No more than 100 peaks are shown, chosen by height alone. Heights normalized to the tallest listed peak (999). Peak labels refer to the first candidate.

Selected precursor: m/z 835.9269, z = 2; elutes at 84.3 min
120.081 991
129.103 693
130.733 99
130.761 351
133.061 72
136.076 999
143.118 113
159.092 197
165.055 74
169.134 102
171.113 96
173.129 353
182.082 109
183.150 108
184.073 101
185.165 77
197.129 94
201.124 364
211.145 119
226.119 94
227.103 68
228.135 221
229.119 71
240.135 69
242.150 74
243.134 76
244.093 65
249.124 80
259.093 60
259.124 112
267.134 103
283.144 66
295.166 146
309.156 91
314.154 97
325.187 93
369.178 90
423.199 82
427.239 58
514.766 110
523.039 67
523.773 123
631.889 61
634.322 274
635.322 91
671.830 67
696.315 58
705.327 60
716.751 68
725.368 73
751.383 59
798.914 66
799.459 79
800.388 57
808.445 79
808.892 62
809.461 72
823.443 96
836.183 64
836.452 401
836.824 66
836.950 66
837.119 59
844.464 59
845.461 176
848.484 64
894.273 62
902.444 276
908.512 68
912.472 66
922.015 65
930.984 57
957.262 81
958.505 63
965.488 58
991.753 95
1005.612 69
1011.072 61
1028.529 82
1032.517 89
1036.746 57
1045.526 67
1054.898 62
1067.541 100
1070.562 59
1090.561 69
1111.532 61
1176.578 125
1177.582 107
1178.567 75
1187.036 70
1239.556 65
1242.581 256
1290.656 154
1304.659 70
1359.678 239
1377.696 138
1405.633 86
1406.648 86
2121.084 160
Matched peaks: y1 at 182.08; y2 at 295.17; b2 at 228.14; b5 at 634.32; b7 at 844.46; b8 at 958.51; b9 at 1045.53; b10 at 1176.58; b12-NH3 at 1359.68; imm. Y at 136.08; b5 isotope at 635.32; b10 isotope at 1177.58
Peptide call: VQKYDPINSMLSIY
Chance of being right: 99%
PTMs: none | Intensity explained: 20% | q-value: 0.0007 | Protein: Growth hormone-inducible transmembrane protein (GHITM, Q9H3K2) | Position in protein: 310-323 | Protein's organism: Homo sapiens | Observed mass: 1669.839 Da | Residues whose order the peaks leave open: V1-Q2, K3-D5, P6-I7, L11-S12

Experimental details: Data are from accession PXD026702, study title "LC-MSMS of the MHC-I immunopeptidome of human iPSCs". Source organism: Homo sapiens. The sample: strain: Fibro-iPSC; material: cells; treatment: untreated; extract: MHC class I immunoprecipitation (W6/32). These are peptides measured without any protease digest. Data were collected on Q Exactive HF.